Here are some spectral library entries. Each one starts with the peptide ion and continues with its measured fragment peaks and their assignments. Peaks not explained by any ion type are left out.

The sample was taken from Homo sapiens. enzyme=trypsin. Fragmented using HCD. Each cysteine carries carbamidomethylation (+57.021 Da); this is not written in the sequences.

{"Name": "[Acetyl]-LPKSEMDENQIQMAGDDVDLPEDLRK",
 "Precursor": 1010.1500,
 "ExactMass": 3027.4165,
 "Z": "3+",
 "MZ": [381.251, 416.300, 435.758, 599.266, 607.775, 664.314, 728.360, 757.423, 843.390, 851.401, 870.503, 985.540, 1004.489, 1084.614, 1086.478, 1093.518, 1197.530, 1199.627, 1214.539, 1324.598, 1327.633, 1371.679, 1442.726, 1573.743],
 "height": [42, 36, 24, 9, 47, 23, 25, 100, 33, 9, 43, 39, 10, 24, 11, 23, 12, 13, 44, 24, 13, 31, 28, 23],
 "label": ["b(3)", "y(3)", "y(7)++", "b(10)-NH3++", "b(10)++", "b(11)++", "b(6)", "y(6)", "b(7)", "y(15)++", "y(7)", "y(8)", "p-NH3+++", "y(9)", "b(9)", "y(19)++", "b(10)-NH3", "y(10)", "b(10)", "y(23)++", "b(11)", "y(12)", "y(13)", "y(14)"]}
Reliability: 0.99

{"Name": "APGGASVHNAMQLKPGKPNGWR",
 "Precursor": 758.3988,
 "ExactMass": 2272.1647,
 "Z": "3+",
 "MZ": [110.072, 141.103, 158.093, 169.098, 175.119, 212.104, 242.187, 252.110, 283.141, 283.177, 354.178, 396.194, 418.220, 431.713, 456.247, 520.294, 561.260, 629.318, 677.336, 702.364, 734.718, 741.910, 752.729, 791.384, 814.437, 867.457, 894.462, 911.487, 960.504, 993.458, 1039.583, 1053.050, 1121.520, 1234.614],
 "height": [12, 7, 3, 4, 6, 6, 6, 4, 10, 6, 4, 4, 3, 4, 10, 4, 4, 23, 4, 3, 11, 3, 4, 3, 7, 14, 14, 100, 5, 4, 9, 9, 7, 7],
 "label": ["immonium H", "a(2)", "y(1)-NH3", "b(2)", "y(1)", "int PN", "int LK", "int HN", "b(4)", "int KPG", "b(5)", "b(9)++", "y(3)", "b(10)++", "y(8)++", "y(9)++", "b(12)++", "y(5)", "b(8)", "y(20)+++", "y(21)+++", "y(13)++", "p-NH3+++", "b(9)", "y(7)", "y(15)++", "y(8)-NH3", "y(8)", "y(17)++", "b(11)", "y(9)", "y(20)++", "b(12)", "b(13)"]}
Reliability: 0.99